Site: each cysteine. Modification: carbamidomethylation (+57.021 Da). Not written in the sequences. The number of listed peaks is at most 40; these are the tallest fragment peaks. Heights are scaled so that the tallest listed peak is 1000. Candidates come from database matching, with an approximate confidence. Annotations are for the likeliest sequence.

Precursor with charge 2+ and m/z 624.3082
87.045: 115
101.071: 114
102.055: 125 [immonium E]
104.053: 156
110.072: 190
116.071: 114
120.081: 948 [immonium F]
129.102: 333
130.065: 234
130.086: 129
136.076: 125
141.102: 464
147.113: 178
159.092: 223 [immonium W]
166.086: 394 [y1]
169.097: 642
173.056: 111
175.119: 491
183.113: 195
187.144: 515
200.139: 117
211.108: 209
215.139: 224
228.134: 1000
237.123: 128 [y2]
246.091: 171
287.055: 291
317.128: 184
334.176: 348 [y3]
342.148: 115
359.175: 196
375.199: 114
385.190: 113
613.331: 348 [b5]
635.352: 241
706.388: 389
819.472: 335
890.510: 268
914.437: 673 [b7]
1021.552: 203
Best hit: RIEVDWDPAF (confidence 90%)
Modifications: none
Molecular formula: C58H82N14O17
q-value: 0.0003
From protein: Ribosome maturation factor RimM (rimM, A0A191W1J4)
Measured neutral mass: 1246.602 Da
Order taken from the database: R1-D5, W6-D7
Likely co-fragmented peptide: INMALAFIAER, charge 2, m/z 624.84; its peaks: y1 175.119, b2 228.134, b3 359.175, y3 375.199, y5 635.352, y6 706.388, y7 819.472, y8 890.510, y9 1021.552

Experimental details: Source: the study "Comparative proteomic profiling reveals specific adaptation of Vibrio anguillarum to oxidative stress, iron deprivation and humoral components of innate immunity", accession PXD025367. This sample is of Vibrio anguillarum origin. Protease for the digest: trypsin. MS/MS on Q Exactive, fragmentation by HCD.